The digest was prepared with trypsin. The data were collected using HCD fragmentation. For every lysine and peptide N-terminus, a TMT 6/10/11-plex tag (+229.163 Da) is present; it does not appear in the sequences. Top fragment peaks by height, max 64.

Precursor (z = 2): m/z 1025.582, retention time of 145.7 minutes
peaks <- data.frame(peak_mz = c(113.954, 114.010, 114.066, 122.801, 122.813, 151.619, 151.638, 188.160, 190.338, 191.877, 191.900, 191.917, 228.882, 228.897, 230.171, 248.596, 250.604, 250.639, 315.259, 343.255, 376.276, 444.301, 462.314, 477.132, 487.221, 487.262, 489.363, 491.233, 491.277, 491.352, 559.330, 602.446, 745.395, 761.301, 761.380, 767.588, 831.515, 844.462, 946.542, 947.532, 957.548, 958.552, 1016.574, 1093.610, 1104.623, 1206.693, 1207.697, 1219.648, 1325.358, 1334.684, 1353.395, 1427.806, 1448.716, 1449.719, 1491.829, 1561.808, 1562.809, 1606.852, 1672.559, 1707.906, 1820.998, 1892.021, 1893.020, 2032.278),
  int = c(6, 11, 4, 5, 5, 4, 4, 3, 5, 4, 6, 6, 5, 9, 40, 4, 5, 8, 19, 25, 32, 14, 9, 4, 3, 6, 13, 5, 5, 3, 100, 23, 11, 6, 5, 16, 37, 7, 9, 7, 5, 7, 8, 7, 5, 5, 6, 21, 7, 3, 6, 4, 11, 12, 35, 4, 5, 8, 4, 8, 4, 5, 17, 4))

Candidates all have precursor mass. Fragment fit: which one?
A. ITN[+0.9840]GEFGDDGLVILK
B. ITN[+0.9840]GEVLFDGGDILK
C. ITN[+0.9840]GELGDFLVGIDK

Pick B, ITN[+0.9840]GEVLFDGGDILK. Matches among the b and y ions: 12 for A, 20 for B and 8 for C.

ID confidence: very high
Fragment matches: [(559.330, "b3"), (230.171, "intact tag"), (831.515, "y6"), (1491.829, "y12"), (376.276, "y1"), (343.255, "b1"), (602.446, "y3"), (1219.648, "b9"), (315.259, "a1"), (444.301, "b2"), (489.363, "y2"), (1449.719, "b12+i"), (745.395, "b5"), (1448.716, "b12"), (946.542, "y7"), (1707.906, "y14"), (1606.852, "y13"), (1016.574, "prec-18^2"), (844.462, "b6"), (1093.610, "y8"), (1207.697, "y9+i"), (1206.693, "y9"), (957.548, "b7"), (1562.809, "b13+i"), (1104.623, "b8"), (1561.808, "b13")]